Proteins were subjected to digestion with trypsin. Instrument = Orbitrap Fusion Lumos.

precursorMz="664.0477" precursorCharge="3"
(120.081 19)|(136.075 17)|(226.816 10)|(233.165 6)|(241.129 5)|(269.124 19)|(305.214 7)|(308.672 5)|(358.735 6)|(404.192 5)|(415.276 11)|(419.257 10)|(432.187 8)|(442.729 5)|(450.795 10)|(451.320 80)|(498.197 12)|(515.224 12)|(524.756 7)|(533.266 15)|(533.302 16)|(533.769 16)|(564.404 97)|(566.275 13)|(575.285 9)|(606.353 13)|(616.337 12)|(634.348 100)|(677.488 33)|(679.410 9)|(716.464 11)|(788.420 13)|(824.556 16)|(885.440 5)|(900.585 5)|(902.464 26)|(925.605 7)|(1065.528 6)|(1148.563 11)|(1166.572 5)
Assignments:
  120.081 imm(F)
  136.075 imm(Y)
  269.124 internal PGN
  305.214 tag ion
  419.257 b1
  432.187 internal PGNY
  451.320 y1
  533.302 b2
  564.404 y2
  606.353 a3
  616.337 b3-H2O
  634.348 b3
  677.488 y3
  788.420 b5
  824.556 y4
  885.440 b6-NH3
  902.464 b6
  925.605 y5
  1065.528 b7
  1148.563 b8-H2O
  1166.572 b8
Interpretation: [TMTpro]-NNTPGNYTFILK[TMTpro] - almost certain, 99%
Mods: a TMTpro tag on the N-terminus and a TMTpro tag on K12
Mass error: +1.6 ppm
Share of listed intensity explained: 75%
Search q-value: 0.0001
Order taken from the database: P4-G5